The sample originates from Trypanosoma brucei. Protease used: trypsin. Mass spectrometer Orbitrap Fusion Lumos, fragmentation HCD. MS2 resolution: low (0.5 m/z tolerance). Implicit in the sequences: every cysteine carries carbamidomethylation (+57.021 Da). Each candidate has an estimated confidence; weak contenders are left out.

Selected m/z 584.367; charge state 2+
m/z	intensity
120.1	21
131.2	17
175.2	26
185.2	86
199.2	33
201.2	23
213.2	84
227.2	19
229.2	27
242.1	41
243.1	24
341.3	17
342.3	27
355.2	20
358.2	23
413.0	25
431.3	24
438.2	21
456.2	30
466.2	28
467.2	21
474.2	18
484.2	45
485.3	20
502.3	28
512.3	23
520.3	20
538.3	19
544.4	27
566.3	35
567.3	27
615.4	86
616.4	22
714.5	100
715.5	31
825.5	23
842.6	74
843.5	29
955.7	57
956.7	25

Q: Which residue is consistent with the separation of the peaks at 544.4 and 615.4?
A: Observed 71.0, residue mass 71.0, matched to alanine (A).

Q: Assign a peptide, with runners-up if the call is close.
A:
  VLLQVALNAAR [0.99]

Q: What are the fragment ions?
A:
- 175.2: y1
- 185.2: a2
- 213.2: b2
- 229.2: y2-NH3
- 431.3: y4
- 544.4: y5
- 615.4: y6
- 616.4: y6+i
- 714.5: y7
- 715.5: y7+i
- 825.5: y8-NH3
- 842.6: y8
- 843.5: y8+i
- 955.7: y9
- 956.7: y9+i

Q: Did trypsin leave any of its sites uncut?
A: No missed cleavages.

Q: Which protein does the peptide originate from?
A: Uncharacterized protein (Tb09.211.0170, Q38EE4), residues 147 to 157.

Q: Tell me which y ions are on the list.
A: y1, y4, y5, y6, y7, y8 and y9.

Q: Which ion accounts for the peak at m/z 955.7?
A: For m/z 955.7, the assignment is y9: the last 9 residues (LQVALNAAR), charge 1+.